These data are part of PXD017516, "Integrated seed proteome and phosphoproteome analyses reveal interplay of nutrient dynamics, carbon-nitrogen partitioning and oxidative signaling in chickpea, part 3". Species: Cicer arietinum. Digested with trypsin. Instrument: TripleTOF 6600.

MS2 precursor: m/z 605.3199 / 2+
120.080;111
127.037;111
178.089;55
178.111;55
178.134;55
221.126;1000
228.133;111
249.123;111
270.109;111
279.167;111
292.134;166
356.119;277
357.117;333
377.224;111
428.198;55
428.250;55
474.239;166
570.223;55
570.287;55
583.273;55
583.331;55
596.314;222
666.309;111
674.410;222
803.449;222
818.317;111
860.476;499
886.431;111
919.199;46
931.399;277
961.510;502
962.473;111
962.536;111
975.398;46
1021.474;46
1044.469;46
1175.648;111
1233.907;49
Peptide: TFTGEAETLLK
Confidence in the match: 90%
Modified residues: none; Chemical formula: C54H88N12O19; Explained intensity: 48%; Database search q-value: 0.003; From protein: ATP synthase subunit alpha, chloroplastic (atpA, B5LMN1); Protein positions: 481-491; Precursor neutral mass: 1208.625 Da; Order not fixed by the main ion series: T1-F2, A6-K11
Annotated peaks: 221.126 a2; 961.510 y9; 860.476 y8; 596.314 parent-H2O(2+); 674.410 y6; 803.449 y7; 120.080 imm(F); 249.123 b2